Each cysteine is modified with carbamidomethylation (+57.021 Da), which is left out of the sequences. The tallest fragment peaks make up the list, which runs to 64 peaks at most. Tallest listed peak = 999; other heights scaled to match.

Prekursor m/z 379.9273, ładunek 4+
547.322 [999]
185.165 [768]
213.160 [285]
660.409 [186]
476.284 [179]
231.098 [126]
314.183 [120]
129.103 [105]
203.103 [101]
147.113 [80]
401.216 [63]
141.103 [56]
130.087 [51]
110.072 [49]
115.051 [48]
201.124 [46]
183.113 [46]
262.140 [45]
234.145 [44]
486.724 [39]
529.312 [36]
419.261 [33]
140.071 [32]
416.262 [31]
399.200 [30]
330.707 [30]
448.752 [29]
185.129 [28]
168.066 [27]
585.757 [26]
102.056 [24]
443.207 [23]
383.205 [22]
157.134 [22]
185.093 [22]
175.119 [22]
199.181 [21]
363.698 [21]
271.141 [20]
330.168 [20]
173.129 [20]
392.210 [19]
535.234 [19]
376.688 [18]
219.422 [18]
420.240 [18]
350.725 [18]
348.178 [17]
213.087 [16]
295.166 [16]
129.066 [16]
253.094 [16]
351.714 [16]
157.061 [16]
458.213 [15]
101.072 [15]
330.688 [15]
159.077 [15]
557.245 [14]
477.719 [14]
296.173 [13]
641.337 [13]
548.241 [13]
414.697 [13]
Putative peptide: TEVTNSDEK(gg)HDK
How sure: high
Other contenders: nothing close
Mods: a diglycine remnant of ubiquitin on K9
Formula: C60H97N19O27
Error: -0.0 ppm
Intensity explained: 18%
Bond coverage: 8 of 11
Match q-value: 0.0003
Protein: Protein shortage in chiasmata 1 ortholog (SHOC1, Q5VXU9)
Location: 538-549
Protein's organism: Homo sapiens
Precursor neutral mass: 1515.680 Da
Residues the ladder does not order: T1-E2, T4-N5, D7-E8
Fragment annotation: y(1) at 147.113, y(2) at 262.140, y(3) at 399.200, y(4) at 641.337, y(6)^2 at 443.207, y(7)^2 at 486.724, b(2) at 231.098, b(3) at 330.168, y(1)-18 at 129.103, y(1)-17 at 130.087, y(5)-18^2 at 376.688, y(7)-18^2 at 477.719, y(8)-17^2 at 535.234, y(9)-17^2 at 585.757, b(2)-18 at 213.087, a(2) at 203.103, immonium E at 102.056, immonium H at 110.072

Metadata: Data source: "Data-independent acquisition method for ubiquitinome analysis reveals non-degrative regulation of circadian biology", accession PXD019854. The material is from Homo sapiens. Sample details: strain: U2OS; material: cells; treatment: MG132 (proteasome inhibitor); dose: 10 µM; time: 4 h; medium: DMEM with 10% fetal bovine serum; extract: diGly (K-ε-GG) antibody enrichment; fraction: pool P2. Digestion protease: trypsin. Tandem mass spectra were obtained on Q Exactive by means of HCD fragmentation.